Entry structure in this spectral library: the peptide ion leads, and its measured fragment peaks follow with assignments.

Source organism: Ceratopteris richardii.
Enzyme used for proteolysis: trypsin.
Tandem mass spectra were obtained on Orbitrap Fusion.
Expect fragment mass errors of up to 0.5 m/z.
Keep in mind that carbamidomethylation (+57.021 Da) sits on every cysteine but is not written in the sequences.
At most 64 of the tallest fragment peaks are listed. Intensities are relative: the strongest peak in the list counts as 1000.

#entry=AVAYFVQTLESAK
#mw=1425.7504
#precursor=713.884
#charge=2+
(305.2;92) "y3"; (422.3;112); (434.3;185) "y4"; (440.3;86); (493.2;221); (494.2;99); (511.1;173); (512.1;86); (547.4;86) "y5"; (552.2;200) "b5"
(553.2;87) "b5 13C"; (554.3;170); (555.3;109); (564.2;366); (565.1;180); (582.2;1000); (583.3;261); (585.9;95); (629.1;506) "y11 2+"; (631.8;121)
(639.1;96); (648.3;184) "y6"; (651.3;207) "b6"; (656.4;166); (663.2;96); (677.5;175); (678.5;83); (687.4;98); (691.8;92); (693.0;115)
(695.2;439); (696.2;457); (696.9;94); (698.2;127); (699.3;105); (700.4;95); (701.5;307); (702.5;113); (703.4;85); (704.6;752) "prec-H2O 2+"
(705.4;255); (776.4;330) "y7"; (777.4;100) "y7 13C"; (779.5;125) "b7"; (794.7;136); (852.4;82) "a8"; (871.8;125); (875.5;377) "y8"; (876.5;123) "y8 13C"; (880.6;84)
(889.4;105); (917.7;97); (922.5;140); (923.4;192); (924.5;95); (975.5;86) "b9-H2O"; (984.5;83); (993.6;154) "b9"; (1022.6;368) "y9"; (1023.6;143) "y9 13C"
(1122.6;124) "b10"; (1185.6;190) "y10"; (1256.7;251) "y11"; (1257.7;107) "y11 13C"
Assignment confidence: firm, 99%

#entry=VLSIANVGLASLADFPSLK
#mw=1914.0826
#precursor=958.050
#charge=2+
(444.2;246) "y4"; (566.3;128); (591.4;203) "y5"; (662.8;123); (679.4;214) "b7-H2O"; (680.4;178); (697.4;130) "b7"; (706.3;298) "y6"; (707.6;120); (737.0;257)
(777.6;400) "y7"; (786.5;159); (809.0;187); (816.9;142); (836.9;185); (843.3;152); (848.3;137); (850.2;278); (852.2;213) "y17 2+"; (855.8;306)
(856.5;142); (857.8;130); (867.7;344) "b9"; (870.5;141); (876.9;171); (890.9;216); (891.6;179); (905.6;151); (914.6;229); (917.3;226)
(919.6;227); (920.5;238) "b10-H2O"; (921.4;227); (923.7;231); (927.0;419); (931.2;173); (938.4;240) "b10"; (939.5;252); (940.5;538); (941.6;144)
(946.9;128); (977.6;804) "y9"; (978.6;479) "y9 13C"; (999.9;124); (1030.4;123); (1048.6;551) "y10"; (1049.5;293) "y10 13C"; (1050.5;128); (1121.2;192); (1161.6;130) "y11"
(1162.8;141); (1163.6;259); (1218.7;950) "y12"; (1219.7;1000); (1220.7;258); (1317.8;153) "y13"; (1324.8;177) "b14"; (1431.9;227) "y14"; (1432.8;366); (1453.9;121) "b15-H2O"
(1471.9;188) "b15"; (1473.2;237); (1502.9;261) "y15"; (1503.8;120) "y15 13C"
Assignment confidence: firm, 99%

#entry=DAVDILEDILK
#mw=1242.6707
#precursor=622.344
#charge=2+
(345.4;78); (355.5;68); (373.3;113) "y3"; (393.3;68); (473.8;71); (482.7;81); (488.6;153); (505.5;66); (507.0;323); (507.8;69)
(509.1;102); (514.3;230) "b5"; (515.3;114); (529.5;168) "y9 2+"; (531.5;105); (547.2;74); (556.6;66); (558.0;95); (563.1;103); (564.2;69)
(565.4;125); (569.3;117); (577.1;161); (578.5;81); (579.3;132); (585.2;162); (586.3;111); (587.2;290); (588.1;94); (588.8;139)
(591.4;67); (595.0;65); (596.1;190); (596.9;142); (599.3;108) "y5-H2O or a6"; (600.9;197); (603.3;187); (604.3;797); (605.2;1000); (606.3;158)
(607.9;120); (609.9;108); (612.1;65); (613.5;368) "prec-H2O 2+"; (614.2;275); (615.5;76); (617.3;94) "y5"; (700.7;84); (730.4;248) "y6"; (731.6;171)
(737.5;85); (738.2;136); (749.2;83); (756.4;82) "b7"; (788.0;95); (793.4;84); (843.6;156) "y7"; (871.0;64); (958.6;238) "y8"; (959.6;118) "y8 13C"
(960.6;83); (984.3;119); (1058.5;71); (1097.8;79)
Assignment confidence: firm, 99%